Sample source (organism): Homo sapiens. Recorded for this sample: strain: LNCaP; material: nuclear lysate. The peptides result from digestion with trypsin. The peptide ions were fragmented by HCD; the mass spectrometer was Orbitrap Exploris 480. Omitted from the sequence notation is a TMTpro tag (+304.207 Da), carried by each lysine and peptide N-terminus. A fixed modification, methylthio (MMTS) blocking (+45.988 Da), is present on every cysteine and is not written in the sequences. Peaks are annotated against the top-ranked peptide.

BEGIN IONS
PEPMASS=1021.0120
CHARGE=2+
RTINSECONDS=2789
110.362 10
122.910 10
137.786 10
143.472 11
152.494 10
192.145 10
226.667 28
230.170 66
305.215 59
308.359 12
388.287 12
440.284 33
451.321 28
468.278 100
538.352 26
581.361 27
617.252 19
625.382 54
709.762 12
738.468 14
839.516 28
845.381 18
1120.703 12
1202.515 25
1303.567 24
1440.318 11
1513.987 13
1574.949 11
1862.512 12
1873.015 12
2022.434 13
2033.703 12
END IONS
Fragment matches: [(451.32, "y1"), (538.35, "y2"), (625.38, "y3"), (738.47, "y4"), (839.52, "y5"), (468.28, "b1"), (581.36, "b2"), (845.38, "b4"), (1202.52, "b7"), (1303.57, "b8"), (440.28, "a1"), (305.22, "tag ion")]
Shortlist:
* YICDNQDTISSK, 99%
PTMs: only the fixed ones
Elemental formula: C74[13C]14H143N17[15N]4O29S2
Calculated mass: 2040.0153 Da
Mass error: -2.9 ppm
Intensity explained: 59%
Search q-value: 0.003
Protein match: Albumin (ALB, P02769)
Protein positions: 286-297
Protein's organism: Bos taurus